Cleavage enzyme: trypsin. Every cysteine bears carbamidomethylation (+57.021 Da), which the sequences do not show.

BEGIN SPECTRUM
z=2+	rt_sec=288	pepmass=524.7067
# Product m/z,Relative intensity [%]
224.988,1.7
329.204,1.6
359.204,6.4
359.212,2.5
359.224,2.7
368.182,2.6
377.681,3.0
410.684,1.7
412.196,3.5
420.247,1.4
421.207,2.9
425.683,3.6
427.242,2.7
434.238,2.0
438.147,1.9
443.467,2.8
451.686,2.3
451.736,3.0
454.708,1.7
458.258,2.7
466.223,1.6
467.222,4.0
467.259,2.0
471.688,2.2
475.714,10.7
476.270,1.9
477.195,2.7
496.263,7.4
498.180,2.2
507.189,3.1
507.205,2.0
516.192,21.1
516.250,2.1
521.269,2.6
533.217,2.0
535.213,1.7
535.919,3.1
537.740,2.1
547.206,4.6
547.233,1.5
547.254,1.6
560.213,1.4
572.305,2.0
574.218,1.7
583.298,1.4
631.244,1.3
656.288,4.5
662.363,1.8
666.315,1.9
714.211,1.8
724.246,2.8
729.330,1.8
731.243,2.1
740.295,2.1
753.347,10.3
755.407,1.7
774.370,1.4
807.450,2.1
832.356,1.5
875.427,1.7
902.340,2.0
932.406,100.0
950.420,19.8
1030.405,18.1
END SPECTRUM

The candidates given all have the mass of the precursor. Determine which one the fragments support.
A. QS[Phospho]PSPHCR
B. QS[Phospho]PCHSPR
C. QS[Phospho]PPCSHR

QS[Phospho]PCHSPR, choice B. Matches among the b and y ions: 2 for A, 4 for B and 2 for C.

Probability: 0.99
Fragment matches: y3 (359.204) | prec-H3PO4²⁺ (475.714) | y4 (496.263) | prec-NH3²⁺ (516.192) | y5 (656.288) | y6 (753.347) | y7-H2O (902.340)